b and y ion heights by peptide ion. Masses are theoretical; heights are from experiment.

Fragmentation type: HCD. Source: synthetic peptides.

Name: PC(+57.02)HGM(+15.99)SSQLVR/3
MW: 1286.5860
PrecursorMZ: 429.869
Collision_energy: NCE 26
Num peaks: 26
175.12 27 y1
198.08 7 b3²⁺
226.59 14 b4²⁺
258.09 7 b2
258.17 6 y4²⁺
274.19 40 y2
300.11 62 b5²⁺
301.68 5 y5²⁺
343.62 29 b6²⁺
345.20 4 y6²⁺
387.14 13 b7²⁺
387.27 98 y3
395.15 11 b3
451.17 19 b8²⁺
452.17 19 b4
507.71 7 b9²⁺
515.33 100 y4
515.76 8 y9²⁺
595.77 33 y10²⁺
599.21 16 b5
602.36 43 y5
686.24 6 b6
689.39 50 y6
773.27 7 b7
893.45 3 y8
901.33 7 b8

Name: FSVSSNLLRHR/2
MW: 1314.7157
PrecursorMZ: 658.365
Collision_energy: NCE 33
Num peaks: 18
175.12 100 y1
235.11 18 b2
312.18 18 y2
404.75 2 y6²⁺
448.26 4 y7²⁺
468.28 3 y3
491.78 4 y8²⁺
541.31 9 y9²⁺
571.31 2 b10²⁺
581.36 2 y4
584.83 9 y10²⁺
694.45 2 y5
735.37 3 b7
848.45 3 b8
895.52 4 y7
982.55 5 y8
1004.55 14 b9
1141.61 30 b10

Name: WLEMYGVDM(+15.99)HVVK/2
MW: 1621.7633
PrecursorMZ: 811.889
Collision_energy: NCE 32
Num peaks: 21
147.11 29 y1
246.18 23 y2
300.17 100 b2
345.25 11 y3
429.21 94 b3
482.31 20 y4
532.27 14 y9²⁺
560.25 7 b4
597.79 8 y10²⁺
629.34 22 y5
639.77 3 b10²⁺
662.31 4 y11²⁺
723.32 4 b5
744.37 25 y6
843.44 10 y7
900.46 70 y8
1063.52 54 y9
1194.56 30 y10
1278.53 3 b10
1323.61 34 y11
1436.69 6 y12

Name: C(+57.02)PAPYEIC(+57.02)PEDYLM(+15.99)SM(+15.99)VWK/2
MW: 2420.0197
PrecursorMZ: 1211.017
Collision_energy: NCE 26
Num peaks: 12
258.09 7 b2
329.13 100 b3
333.19 13 y2
589.24 22 b5
718.29 32 b6
813.36 13 y6
831.37 59 b7
991.40 50 b8
1046.96 93 y16²⁺
1082.48 51 y17²⁺
1430.63 49 y11
1590.66 30 y12

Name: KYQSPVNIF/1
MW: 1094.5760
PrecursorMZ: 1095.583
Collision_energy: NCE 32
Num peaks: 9
292.17 18 b2
420.22 48 b3
507.26 100 b4
589.33 82 y5
604.31 22 b5
676.37 31 y6
703.38 67 b6
817.42 67 b7
930.50 87 b8

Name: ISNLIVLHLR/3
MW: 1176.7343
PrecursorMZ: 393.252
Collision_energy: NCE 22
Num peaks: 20
175.12 3 y1
201.12 13 b2
213.13 1 y3²⁺
269.68 2 y4²⁺
288.20 4 y2
315.17 19 b3
319.21 5 y5²⁺
375.75 13 y6²⁺
425.26 12 y3
428.25 8 b4
432.29 13 y7²⁺
489.32 26 y8²⁺
532.83 100 y9²⁺
538.35 24 y4
541.33 2 b5
637.41 43 y5
640.40 1 b6
750.50 25 y6
863.58 4 y7
890.55 1 b8